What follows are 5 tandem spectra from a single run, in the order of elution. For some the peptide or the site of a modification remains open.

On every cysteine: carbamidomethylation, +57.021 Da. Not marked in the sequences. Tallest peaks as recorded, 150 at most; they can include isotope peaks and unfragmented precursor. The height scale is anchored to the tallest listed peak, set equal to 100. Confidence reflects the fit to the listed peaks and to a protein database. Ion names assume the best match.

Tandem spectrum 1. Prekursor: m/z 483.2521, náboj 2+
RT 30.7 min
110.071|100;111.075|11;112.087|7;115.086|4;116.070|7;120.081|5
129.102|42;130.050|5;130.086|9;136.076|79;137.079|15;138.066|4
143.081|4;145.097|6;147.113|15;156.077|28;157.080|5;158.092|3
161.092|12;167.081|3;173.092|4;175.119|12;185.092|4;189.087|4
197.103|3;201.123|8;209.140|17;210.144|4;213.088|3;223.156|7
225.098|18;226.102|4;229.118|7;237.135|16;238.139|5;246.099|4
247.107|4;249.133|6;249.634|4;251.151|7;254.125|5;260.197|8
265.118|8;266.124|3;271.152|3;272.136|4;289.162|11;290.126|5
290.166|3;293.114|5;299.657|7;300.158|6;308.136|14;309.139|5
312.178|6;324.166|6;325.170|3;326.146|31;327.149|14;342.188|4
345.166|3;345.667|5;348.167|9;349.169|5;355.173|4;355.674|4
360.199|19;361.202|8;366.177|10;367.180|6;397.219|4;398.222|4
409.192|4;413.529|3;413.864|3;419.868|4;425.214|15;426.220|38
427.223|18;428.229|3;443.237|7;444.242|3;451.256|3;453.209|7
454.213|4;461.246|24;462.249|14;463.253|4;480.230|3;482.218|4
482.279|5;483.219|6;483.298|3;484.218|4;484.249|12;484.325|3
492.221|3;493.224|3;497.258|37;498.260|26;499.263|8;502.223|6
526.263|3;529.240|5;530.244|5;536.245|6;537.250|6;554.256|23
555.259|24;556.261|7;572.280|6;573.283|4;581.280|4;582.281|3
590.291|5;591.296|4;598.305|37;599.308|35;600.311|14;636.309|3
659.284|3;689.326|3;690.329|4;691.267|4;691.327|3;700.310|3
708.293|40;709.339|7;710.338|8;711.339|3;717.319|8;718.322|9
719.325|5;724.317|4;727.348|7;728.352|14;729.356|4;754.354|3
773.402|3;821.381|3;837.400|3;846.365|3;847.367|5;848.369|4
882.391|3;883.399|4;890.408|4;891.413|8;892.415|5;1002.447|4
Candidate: no peptide assigned
Precursor neutral mass: 964.490 Da

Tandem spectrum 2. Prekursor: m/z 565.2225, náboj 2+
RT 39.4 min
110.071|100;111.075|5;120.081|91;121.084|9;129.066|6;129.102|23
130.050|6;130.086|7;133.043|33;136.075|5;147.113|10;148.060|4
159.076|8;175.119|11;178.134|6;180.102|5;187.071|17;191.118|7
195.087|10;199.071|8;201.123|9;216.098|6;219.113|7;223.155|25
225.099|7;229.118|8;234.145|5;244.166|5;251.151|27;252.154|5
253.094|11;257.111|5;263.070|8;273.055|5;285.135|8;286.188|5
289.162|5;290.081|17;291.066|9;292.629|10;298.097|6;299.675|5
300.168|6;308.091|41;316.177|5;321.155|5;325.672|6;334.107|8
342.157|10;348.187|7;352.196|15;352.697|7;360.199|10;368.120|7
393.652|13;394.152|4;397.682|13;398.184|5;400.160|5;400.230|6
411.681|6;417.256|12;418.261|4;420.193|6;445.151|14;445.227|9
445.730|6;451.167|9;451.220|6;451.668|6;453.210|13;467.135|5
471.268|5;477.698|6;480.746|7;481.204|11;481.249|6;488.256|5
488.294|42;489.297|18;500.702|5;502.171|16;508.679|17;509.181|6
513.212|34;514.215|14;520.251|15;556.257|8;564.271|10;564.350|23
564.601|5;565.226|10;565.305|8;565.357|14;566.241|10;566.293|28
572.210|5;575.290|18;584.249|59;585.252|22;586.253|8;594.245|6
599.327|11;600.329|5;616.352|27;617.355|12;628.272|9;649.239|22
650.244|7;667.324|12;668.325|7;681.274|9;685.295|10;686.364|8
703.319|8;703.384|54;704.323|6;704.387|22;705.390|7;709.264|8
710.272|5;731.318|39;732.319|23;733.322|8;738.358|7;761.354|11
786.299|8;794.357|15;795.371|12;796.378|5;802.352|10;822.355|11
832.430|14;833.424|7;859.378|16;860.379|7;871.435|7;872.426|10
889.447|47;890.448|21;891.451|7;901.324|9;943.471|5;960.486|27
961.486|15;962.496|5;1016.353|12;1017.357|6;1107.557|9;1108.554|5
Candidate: none found
Precursor neutral mass: 1128.430 Da

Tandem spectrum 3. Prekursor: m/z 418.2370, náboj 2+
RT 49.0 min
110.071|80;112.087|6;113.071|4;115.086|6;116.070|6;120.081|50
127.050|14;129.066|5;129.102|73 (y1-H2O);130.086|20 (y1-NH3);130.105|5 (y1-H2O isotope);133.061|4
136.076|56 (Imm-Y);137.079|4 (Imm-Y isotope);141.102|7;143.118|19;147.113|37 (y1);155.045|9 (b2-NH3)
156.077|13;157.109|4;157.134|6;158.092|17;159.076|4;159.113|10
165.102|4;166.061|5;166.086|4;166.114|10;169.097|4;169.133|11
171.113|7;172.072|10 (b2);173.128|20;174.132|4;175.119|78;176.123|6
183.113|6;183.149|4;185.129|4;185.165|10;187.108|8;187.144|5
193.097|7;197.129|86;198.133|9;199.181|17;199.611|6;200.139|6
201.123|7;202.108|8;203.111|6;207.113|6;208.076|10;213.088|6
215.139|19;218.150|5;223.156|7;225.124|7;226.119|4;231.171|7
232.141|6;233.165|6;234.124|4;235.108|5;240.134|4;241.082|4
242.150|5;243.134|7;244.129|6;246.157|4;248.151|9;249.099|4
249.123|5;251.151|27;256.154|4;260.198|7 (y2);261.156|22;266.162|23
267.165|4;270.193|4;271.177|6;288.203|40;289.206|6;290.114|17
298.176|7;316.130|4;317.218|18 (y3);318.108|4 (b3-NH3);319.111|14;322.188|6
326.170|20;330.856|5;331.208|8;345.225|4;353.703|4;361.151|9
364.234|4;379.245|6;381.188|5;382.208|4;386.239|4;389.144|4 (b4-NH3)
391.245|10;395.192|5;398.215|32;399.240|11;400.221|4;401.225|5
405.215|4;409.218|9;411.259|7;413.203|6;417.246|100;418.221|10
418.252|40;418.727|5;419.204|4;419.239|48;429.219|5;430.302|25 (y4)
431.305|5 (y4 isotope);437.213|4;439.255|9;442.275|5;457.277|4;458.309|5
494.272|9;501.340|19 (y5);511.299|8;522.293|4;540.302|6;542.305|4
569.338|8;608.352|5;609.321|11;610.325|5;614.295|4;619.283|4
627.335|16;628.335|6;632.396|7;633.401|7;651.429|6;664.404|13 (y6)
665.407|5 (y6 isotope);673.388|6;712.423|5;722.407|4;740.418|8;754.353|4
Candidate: GNYALGIK, probability 95%
Intensity explained: 18%
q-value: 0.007
Precursor neutral mass: 834.459 Da

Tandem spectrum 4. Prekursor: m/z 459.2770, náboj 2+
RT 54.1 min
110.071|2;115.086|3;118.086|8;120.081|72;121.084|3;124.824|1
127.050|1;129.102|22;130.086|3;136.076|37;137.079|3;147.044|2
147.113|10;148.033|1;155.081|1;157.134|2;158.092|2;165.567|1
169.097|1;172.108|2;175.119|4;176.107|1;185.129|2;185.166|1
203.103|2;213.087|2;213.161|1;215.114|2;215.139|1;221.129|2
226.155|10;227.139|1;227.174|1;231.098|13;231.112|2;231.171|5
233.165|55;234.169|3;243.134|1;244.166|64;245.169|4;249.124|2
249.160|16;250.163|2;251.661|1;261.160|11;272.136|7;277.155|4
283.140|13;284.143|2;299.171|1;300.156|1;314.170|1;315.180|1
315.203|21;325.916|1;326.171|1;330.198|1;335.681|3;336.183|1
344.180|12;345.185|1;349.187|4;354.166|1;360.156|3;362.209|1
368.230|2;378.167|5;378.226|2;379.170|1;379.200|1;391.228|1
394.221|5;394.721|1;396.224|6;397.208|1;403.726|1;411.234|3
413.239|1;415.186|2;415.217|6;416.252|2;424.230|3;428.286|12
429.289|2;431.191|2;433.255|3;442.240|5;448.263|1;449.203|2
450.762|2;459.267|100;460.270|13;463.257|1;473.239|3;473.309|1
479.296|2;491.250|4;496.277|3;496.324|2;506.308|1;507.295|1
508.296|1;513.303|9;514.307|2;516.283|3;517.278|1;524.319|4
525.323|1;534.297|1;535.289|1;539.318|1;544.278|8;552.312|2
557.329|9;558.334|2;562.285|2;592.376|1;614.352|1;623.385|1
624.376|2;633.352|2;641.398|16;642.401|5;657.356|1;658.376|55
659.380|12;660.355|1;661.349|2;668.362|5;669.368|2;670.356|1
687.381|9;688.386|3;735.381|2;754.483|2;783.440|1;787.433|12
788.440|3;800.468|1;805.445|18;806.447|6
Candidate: no peptide assigned
Precursor neutral mass: 916.539 Da
Several fragments fit a peptide of similar m/z: LFTEIAPK, 2+, precursor 459.77. Ions: 147.113 y1, 244.166 y2, 261.160 b2, 315.203 y3, 362.209 b3, 428.286 y4, 491.250 b4, 557.329 y5, 658.376 y6, 805.445 y7

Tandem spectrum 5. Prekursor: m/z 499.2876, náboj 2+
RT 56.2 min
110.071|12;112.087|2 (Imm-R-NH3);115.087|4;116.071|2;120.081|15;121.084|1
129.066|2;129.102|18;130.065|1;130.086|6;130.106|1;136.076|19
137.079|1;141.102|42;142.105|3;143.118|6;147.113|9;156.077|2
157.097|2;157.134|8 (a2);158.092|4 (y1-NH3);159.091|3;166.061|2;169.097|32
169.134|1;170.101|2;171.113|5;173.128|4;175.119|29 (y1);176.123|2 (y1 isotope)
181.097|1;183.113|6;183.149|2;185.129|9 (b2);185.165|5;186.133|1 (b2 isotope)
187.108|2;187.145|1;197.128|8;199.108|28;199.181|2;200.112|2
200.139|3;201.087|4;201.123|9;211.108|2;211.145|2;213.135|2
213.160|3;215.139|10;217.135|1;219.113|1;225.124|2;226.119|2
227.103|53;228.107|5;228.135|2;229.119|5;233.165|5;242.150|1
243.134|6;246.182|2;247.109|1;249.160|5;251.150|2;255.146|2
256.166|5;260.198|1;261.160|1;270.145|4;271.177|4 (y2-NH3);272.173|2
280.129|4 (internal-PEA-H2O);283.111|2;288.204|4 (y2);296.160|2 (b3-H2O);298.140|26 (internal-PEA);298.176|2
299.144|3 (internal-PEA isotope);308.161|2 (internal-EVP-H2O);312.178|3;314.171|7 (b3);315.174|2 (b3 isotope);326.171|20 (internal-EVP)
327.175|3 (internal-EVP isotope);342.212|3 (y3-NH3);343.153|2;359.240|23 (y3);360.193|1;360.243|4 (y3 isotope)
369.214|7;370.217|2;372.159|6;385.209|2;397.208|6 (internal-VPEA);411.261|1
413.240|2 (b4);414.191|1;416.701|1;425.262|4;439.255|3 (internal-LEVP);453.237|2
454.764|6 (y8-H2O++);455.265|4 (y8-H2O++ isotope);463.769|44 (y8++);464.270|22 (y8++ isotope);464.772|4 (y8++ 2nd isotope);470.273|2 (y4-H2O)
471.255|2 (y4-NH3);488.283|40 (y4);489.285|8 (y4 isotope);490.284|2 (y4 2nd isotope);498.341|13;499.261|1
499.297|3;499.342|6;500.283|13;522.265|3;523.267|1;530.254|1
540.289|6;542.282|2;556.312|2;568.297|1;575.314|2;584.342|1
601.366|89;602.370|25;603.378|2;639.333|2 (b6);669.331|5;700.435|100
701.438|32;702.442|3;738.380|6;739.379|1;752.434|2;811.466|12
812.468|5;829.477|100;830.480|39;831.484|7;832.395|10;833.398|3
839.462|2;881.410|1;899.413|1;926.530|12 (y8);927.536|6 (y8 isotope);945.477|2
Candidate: ALEVPEAIR, probability 95%
Intensity explained: 26%
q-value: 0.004
Precursor neutral mass: 996.561 Da

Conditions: Protease: trypsin. Fragment spectra were generated by HCD and measured on Orbitrap Exploris 480.